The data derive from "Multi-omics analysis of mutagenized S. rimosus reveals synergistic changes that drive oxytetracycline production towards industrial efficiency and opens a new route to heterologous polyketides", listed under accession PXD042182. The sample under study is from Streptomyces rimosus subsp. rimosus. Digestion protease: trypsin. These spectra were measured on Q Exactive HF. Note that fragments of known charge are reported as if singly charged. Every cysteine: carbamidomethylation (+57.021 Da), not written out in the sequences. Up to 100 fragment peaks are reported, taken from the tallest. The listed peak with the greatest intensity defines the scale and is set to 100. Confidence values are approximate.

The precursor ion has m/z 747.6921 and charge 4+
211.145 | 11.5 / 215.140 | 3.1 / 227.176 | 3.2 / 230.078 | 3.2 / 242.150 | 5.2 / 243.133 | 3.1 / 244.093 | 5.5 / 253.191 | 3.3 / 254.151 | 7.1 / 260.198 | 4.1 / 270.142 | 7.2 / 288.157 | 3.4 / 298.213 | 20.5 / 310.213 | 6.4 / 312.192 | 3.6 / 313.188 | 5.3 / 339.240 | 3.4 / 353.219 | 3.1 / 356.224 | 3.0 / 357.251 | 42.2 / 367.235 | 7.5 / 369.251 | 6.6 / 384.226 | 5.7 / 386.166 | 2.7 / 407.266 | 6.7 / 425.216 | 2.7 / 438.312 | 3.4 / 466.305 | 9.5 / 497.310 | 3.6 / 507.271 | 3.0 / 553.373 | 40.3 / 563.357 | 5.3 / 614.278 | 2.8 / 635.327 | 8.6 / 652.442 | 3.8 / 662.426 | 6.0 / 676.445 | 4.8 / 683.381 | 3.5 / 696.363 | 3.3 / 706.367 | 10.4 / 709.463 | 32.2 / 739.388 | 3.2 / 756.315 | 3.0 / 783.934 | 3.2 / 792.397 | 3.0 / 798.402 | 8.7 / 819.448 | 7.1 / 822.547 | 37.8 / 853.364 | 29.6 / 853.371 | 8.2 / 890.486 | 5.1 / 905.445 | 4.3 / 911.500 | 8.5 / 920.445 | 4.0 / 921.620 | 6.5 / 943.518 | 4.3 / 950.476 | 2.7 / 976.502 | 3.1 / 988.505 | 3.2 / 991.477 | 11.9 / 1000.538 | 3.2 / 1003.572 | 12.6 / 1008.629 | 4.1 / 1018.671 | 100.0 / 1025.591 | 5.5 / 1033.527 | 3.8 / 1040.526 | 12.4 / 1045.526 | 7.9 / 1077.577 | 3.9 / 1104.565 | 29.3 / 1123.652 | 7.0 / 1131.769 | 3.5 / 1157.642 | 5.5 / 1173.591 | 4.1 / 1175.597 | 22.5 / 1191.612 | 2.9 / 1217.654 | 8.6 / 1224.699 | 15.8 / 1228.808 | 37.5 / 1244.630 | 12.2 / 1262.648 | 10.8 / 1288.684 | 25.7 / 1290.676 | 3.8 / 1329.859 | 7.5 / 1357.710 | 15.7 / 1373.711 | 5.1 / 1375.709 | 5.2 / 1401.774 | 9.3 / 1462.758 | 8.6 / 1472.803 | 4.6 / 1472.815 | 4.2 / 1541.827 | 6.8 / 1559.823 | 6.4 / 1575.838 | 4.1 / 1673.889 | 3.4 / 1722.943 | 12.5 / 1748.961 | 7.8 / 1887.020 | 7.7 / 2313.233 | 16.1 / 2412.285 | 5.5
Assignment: AIIAGAGGAAHLPGMLASVTPLPVIGVPVPLK
Confidence: high, 99%
Mods: none
Molecular formula: C139H235N35O35S
Precursor error: -0.4 ppm
Share of listed intensity explained: 52%
Bonds covered: 19 of 31
Protein's organism: Streptomyces rimosus
Measured neutral mass: 2986.739 Da
Order taken from the database: A1-I3, G5-A6, G7-H11, P13-G14, S18-V19, P21-L22, P28-V29, L31-K32
Ions assigned: 260.198: y2, 357.251: y3, 553.373: y5, 652.442: y6, 709.463: y7, 822.547: y8, 921.620: y9, 1018.671: y10, 1228.808: y12, 1329.859: y13, 298.213: b3, 369.251: b4, 497.310: b6, 890.486: b11, 1003.572: b12, 1157.642: b14, 1288.684: b15, 1401.774: b16, 1472.803: b17, 339.240: y3-H2O, 438.312: y4-H2O, 1541.827: b18-H2O, 211.145: int(LP), 227.176: int(II), 242.150: int(IAG), 254.151: int(GVP), 288.157: int(SVT), 310.213: int(LPV), 312.192: int(TPL), 313.188: int(IAGA), 353.219: int(GVPV), 367.235: int(PVIG), 407.266: int(PLPV), 466.305: int(PVIGV), 563.357: int(PVIGVP)